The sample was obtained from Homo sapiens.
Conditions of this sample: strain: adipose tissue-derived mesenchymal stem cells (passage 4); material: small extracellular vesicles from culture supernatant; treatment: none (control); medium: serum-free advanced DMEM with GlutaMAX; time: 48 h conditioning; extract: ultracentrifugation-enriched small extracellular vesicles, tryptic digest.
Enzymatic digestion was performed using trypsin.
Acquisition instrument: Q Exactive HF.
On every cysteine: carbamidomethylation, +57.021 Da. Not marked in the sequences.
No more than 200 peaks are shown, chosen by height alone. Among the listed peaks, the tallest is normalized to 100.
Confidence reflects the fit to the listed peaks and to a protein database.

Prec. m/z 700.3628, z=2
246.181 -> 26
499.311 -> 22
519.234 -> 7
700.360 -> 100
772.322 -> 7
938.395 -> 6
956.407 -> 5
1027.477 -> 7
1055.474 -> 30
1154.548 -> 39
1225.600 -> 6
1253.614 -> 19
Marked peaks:
ion	m/z
y(2)	246.181
y(9)++	499.311
b(7)	772.322
b(9)	956.407
b(10)	1055.474
b(11)	1154.548
b(12)	1253.614
b(9)-H2O	938.395
b(10)-H2O++	519.234
a(10)	1027.477
precursor++	700.360
Peptide: [Formyl]-SGDDVRNPSVVVK
Reliability: 0.55
Other possibilities: S[Formyl]GDDVRNPSVVVK, probability 0.25; another sequence or form, probability 0.20
Positional isomers that this scan does not fully resolve.
Observed mass: 1398.711 Da